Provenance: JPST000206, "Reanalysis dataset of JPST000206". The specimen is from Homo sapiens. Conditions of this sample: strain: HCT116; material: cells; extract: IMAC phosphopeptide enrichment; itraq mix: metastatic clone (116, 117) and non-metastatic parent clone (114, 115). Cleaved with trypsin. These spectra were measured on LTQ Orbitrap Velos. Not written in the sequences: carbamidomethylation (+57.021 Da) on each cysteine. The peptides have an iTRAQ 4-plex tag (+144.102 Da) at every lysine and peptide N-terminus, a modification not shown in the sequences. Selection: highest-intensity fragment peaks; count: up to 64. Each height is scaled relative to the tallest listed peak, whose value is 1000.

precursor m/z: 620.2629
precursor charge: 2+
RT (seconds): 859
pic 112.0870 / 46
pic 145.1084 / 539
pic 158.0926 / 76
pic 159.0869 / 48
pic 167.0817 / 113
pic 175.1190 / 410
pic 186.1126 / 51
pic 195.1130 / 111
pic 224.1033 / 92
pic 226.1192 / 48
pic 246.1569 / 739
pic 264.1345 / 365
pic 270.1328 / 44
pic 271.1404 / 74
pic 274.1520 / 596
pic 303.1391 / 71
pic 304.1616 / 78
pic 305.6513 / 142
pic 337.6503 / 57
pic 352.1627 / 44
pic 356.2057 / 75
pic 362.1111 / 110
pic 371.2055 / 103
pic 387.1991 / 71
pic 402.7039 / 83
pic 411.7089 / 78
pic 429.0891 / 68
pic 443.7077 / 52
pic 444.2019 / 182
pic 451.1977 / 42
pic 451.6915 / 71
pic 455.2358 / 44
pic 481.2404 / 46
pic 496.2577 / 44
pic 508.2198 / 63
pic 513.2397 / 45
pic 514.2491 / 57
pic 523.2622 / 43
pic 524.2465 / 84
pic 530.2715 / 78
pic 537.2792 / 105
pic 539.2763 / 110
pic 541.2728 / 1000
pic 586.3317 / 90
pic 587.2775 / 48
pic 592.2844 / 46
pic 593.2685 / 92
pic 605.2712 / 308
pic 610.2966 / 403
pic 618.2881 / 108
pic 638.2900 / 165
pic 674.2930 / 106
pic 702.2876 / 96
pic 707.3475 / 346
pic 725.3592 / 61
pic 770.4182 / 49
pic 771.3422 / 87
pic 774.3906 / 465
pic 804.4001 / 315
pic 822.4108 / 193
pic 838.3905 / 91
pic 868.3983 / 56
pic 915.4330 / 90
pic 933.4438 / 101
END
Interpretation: EPPS(+79.97)PGM(+15.99)ER [almost certain, 99%]
PTMs: phosphorylation on S4 and oxidation on M7; Elemental formula: C45[13C]3H79N13[15N]O20PS; Share of listed intensity explained: 49%; Bond coverage: 7 of 8; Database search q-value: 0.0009; Organism: Homo sapiens; Precursor neutral mass: 1238.511 Da; Residues the ladder does not order: P3-S4
What each peak is:
Imm-R-NH3 112.0870
cleaved tag 145.1084
y1-NH3 158.0926
y1 175.1190
a1 246.1569
y5-CH4SO++ 271.1404
b1 274.1520
y5++ 303.1391
y2 304.1616
y6-H3PO4++ 337.6503
internal PPS(+79.97) 362.1111
b2 371.2055
y3-CH4SO 387.1991
y3 451.1977
y4 508.2198
b4-H3PO4 537.2792
y5-CH4SO 541.2728
y5 605.2712
y6-H3PO4 674.2930
b7-H3PO4 838.3905
y8-H3PO4 868.3983